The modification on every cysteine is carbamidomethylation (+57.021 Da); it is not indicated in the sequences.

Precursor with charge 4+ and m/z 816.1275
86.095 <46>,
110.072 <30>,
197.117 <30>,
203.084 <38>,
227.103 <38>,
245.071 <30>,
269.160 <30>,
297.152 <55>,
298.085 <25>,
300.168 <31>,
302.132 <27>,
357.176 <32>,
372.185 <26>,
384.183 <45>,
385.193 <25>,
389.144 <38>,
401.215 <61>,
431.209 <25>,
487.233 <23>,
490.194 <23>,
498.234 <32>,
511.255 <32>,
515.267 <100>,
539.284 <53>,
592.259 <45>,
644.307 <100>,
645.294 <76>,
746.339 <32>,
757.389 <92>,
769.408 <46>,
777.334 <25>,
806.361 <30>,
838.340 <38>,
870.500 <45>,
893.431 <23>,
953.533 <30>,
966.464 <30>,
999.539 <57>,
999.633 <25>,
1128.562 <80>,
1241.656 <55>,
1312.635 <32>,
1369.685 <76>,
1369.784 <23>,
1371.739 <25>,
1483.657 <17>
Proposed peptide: MAVDALEYDESAEDANPAGALEEILENPER
Estimated probability: 90%
Modifications: none
Formula: C137H213N35O55S
Calculated mass: 3260.4667 Da
Backbone bonds with an ion: 10 of 29
Protein match: Transcription elongation factor SPT6 (SUPT6H, Q7KZ85)
Residues: 1069-1098
Order not fixed by the main ion series: M1-A2, V3-Y8, D9-N16, P17-A18, G19-A20, E22-I24, P28-R30
Interpreted peaks:
m/z 401.215: y3
m/z 515.267: y4
m/z 644.307: y5
m/z 757.389: y6
m/z 1128.562: y9
m/z 1241.656: y10
m/z 1369.685: y12
m/z 769.408: y14++
m/z 203.084: b2
m/z 893.431: b8
m/z 384.183: y3-NH3
m/z 498.234: y4-NH3
m/z 227.103: int PE
m/z 539.284: int PAGALE
m/z 86.095: immonium L/I

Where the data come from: Material from Homo sapiens was analysed. Sample conditions: material: induced pluripotent stem cells; strain: 32R1-P32. Cleaved with trypsin. Acquisition was done on TripleTOF 5600.